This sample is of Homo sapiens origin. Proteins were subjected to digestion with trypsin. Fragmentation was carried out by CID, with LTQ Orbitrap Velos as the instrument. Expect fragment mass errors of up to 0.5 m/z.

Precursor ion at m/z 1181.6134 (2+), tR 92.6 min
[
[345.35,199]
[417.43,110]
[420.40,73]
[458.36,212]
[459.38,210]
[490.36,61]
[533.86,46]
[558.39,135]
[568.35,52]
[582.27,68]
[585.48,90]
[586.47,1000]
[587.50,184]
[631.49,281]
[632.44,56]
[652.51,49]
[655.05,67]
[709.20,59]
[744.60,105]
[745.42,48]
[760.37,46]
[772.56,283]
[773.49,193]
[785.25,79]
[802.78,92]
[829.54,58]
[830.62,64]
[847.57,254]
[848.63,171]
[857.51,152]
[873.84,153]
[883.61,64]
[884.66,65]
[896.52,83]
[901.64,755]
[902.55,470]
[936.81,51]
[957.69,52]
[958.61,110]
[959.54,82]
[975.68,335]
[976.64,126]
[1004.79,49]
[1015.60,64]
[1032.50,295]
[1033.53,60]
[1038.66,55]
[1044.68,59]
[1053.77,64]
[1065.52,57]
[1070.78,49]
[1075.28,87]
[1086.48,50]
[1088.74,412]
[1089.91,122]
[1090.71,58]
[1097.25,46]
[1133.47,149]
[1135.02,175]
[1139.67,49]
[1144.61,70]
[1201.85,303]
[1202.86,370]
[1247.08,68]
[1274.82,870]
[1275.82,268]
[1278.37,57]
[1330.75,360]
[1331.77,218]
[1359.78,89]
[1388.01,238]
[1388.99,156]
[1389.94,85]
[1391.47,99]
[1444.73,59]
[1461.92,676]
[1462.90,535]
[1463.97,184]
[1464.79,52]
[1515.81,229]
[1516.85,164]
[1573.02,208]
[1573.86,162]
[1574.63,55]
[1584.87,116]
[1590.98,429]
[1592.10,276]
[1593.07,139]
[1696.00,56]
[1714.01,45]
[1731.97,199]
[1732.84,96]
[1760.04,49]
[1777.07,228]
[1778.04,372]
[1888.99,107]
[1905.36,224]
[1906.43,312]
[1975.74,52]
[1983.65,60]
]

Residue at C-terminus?
That is arginine (R).

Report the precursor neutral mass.
2361.212 Da [(m/z − 1.00728) × 2].

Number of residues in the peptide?
It has 17 residues.

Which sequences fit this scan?
(tmt)-DLQWEMELLQSELTELR
Conf.: secure
Also possible: n/a

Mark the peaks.
345.35 = b1 | 417.43 = y3 | 458.36 = b2 | 558.39 = a3 | 568.35 = b3-H2O | 586.47 = b3 | 587.50 = b3 isotope | 631.49 = y5 | 632.44 = y5 isotope | 744.60 = a4 | 772.56 = b4 | 829.54 = y7-H2O | 830.62 = y7-NH3 | 847.57 = y7 | 848.63 = y7 isotope | 883.61 = b5-H2O | 884.66 = b5-NH3 | 901.64 = b5 | 902.55 = b5 isotope | 957.69 = y8-H2O | 958.61 = y8-NH3 | 959.54 = y8-NH3 isotope | 975.68 = y8 | 976.64 = y8 isotope | 1004.79 = a6 | 1015.60 = b6-NH3 | 1032.50 = b6 | 1033.53 = b6 isotope | 1070.78 = y9-H2O | 1088.74 = y9 | 1089.91 = y9 isotope | 1144.61 = b7-NH3 | 1201.85 = y10 | 1274.82 = b8 | 1275.82 = b8 isotope | 1330.75 = y11 | 1331.77 = y11 isotope | 1388.01 = b9 | 1388.99 = b9 isotope | 1461.92 = y12 | 1462.90 = y12 isotope | 1515.81 = b10 | 1516.85 = b10 isotope | 1573.02 = y13-H2O | 1573.86 = y13-H2O isotope | 1584.87 = b11-H2O | 1590.98 = y13 | 1592.10 = y13 isotope | 1714.01 = b12-H2O | 1731.97 = b12 | 1732.84 = b12 isotope | 1760.04 = y14-NH3 | 1777.07 = y14

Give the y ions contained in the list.
y3, y5, y7, y8, y9, y10, y11, y12, y13 and y14.

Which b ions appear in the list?
b1, b2, b3, b4, b5, b6, b8, b9, b10 and b12.

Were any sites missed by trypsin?
No.

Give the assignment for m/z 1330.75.
m/z 1330.75 represents y11, namely the last 11 residues (ELLQSELTELR), charge 1+.